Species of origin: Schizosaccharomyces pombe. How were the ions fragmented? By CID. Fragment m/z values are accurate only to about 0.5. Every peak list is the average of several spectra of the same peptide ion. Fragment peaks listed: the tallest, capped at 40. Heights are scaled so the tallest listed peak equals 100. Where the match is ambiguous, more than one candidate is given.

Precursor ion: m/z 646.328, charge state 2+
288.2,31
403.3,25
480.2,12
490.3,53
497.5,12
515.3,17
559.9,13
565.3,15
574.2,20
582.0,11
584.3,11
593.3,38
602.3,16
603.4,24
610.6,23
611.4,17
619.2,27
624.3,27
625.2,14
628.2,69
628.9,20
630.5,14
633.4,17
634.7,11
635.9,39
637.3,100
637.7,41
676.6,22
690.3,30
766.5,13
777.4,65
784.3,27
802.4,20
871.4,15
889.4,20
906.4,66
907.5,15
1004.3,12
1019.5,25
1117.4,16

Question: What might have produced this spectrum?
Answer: GSQIESSISDLR
Conf.: firm, 99%

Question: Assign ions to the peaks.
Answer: 637.3: precursor-H2O++, 906.4: y8, 777.4: y7, 490.3: y4, 288.2: y2, 690.3: y6, 784.3: b8-H2O, 403.3: y3, 1019.5: y9, 603.4: y5, 802.4: b8, 574.2: y10++ or a6, 889.4: b9, 515.3: b5, 1117.4: b11, 602.3: b6, 907.5: y8 isotope, 871.4: b9-H2O, 584.3: b6-H2O

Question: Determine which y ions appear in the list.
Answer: y2, y3, y4, y5, y6, y7, y8 and y9.

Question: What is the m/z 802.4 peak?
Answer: The m/z 802.4 peak is b8, meaning the first 8 residues (GSQIESSI), charge 1+.

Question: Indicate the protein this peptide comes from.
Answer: Nucleoporin npp106 (npp106, O14310), residues 18 to 29.